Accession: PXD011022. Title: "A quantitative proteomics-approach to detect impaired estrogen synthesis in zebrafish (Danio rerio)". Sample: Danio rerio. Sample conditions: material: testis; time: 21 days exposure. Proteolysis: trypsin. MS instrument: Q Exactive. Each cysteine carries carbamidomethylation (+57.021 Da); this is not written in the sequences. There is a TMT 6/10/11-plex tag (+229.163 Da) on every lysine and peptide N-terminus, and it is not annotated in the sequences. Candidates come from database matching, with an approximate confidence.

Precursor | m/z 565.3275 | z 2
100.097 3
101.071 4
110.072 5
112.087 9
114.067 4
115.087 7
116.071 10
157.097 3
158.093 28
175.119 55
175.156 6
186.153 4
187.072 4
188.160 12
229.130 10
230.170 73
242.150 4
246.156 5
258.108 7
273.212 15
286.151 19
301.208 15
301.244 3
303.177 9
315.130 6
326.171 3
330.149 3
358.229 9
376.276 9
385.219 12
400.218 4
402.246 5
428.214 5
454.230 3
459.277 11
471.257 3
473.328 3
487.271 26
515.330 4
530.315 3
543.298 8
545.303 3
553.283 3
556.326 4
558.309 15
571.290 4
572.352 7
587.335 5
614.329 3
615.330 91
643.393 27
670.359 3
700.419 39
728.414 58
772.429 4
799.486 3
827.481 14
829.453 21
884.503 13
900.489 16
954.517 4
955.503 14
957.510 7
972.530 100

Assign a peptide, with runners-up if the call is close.
* AGEAGLVGAR (99%)

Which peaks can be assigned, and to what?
{"112.087": "imm(R-NH3)", "157.097": "internal VG", "158.093": "y1-NH3", "175.119": "y1", "187.072": "internal GE", "229.130": "y2-NH3", "230.170": "cleaved tag", "242.150": "internal AGL", "246.156": "y2", "258.108": "internal GEA", "273.212": "a1", "286.151": "y3-NH3", "301.208": "b1", "303.177": "y3", "315.130": "internal GEAG", "358.229": "b2", "385.219": "y4-NH3", "402.246": "y4", "459.277": "a3", "487.271": "b3", "515.330": "y5", "530.315": "a4", "556.326": "precursor-H2O++", "558.309": "b4", "572.352": "y6", "587.335": "a5", "615.330": "b5", "643.393": "y7", "700.419": "a6", "728.414": "b6", "772.429": "y8", "799.486": "a7", "827.481": "b7", "829.453": "y9", "884.503": "b8"}